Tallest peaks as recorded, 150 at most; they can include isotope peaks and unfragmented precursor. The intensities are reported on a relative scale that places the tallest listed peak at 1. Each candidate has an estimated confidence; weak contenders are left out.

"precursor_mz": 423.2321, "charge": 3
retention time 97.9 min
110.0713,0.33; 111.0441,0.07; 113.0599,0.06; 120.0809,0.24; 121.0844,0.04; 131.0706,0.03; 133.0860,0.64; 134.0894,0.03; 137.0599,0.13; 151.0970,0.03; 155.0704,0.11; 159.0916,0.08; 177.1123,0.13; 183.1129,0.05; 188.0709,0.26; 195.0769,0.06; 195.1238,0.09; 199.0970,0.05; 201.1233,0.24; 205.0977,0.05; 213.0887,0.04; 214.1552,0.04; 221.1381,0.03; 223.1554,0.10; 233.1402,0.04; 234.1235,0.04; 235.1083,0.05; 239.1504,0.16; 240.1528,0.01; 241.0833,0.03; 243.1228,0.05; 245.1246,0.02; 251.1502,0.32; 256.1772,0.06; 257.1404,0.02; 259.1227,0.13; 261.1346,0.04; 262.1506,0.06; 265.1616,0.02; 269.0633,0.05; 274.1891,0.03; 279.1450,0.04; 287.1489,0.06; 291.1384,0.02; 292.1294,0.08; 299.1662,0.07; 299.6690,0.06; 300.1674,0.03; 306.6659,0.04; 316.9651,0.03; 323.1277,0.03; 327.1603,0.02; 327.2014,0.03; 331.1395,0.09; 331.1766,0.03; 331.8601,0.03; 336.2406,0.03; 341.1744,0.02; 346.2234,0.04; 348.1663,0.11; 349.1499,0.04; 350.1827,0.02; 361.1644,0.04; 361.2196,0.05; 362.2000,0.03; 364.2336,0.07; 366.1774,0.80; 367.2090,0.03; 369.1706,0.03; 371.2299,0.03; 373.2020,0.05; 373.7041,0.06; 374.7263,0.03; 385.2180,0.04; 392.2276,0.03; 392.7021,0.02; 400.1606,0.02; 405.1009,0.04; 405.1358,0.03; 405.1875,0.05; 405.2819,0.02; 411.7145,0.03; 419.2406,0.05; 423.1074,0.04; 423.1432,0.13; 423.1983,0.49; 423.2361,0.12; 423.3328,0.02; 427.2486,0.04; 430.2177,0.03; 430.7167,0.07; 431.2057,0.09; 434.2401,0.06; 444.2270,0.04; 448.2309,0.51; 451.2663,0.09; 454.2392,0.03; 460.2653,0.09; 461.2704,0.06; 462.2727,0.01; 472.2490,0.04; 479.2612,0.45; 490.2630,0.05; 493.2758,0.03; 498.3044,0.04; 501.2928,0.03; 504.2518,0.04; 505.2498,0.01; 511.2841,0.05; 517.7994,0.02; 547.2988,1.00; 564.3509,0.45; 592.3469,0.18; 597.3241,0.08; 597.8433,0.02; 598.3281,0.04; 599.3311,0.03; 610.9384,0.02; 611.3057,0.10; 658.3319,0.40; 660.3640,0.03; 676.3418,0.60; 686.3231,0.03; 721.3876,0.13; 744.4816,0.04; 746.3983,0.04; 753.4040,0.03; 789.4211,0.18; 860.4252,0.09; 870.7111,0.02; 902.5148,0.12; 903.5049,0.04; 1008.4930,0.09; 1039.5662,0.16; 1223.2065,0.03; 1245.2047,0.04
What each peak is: 205.0977 y1 +W; 292.1294 y2 +S; 448.2309 y3 +R; 547.2988 y4 +V; 676.3418 y5 +E; 789.4211 y6 +L; 902.5148 y7 +L; 1039.5662 y8 +H; 366.1774 b3 +DIH; 479.2612 b4 +L; 592.3469 b5 +L; 721.3876 b6 +E; 430.2177 y3-H2O; 431.2057 y3-NH3; 658.3319 y5-H2O; 511.2841 y8-H2O(2+); 348.1663 b3-H2O; 201.1233 a2; 451.2663 a4; 564.3509 a5; 223.1554 internal IH-CO; 251.1502 internal IH; 256.1772 internal VR; 364.2336 internal IHL; 367.2090 internal EVR-H2O; 385.2180 internal EVR; 472.2490 internal EVRS; 493.2758 internal HLLE; 498.3044 internal LEVR; 110.0713 imm(H); 159.0916 imm(W)
Assignment: DIHLLEVRSW
Assignment confidence: near certain
Other candidates: n/a
Modified residues: none
Molecular formula: C58H90N16O16
Mass error: +1.9 ppm
Matched intensity: 52%
Bond coverage: 8 of 9
Protein: Galectin-8 (LGALS8, O00214)
Position in protein: 308-317
Organism: Homo sapiens
Order taken from the database: D1-I2

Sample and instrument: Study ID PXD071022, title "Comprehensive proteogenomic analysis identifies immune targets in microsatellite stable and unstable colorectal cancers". Origin (species): Homo sapiens. Sample conditions: material: primary tumor tissue (large intestine); clinical group: colorectal adenocarcinoma; extract: HLA class I peptides (W6/32 immunoprecipitation). No enzymatic digestion preceded the measurement of these peptides. Spectra were acquired on Orbitrap Ascend.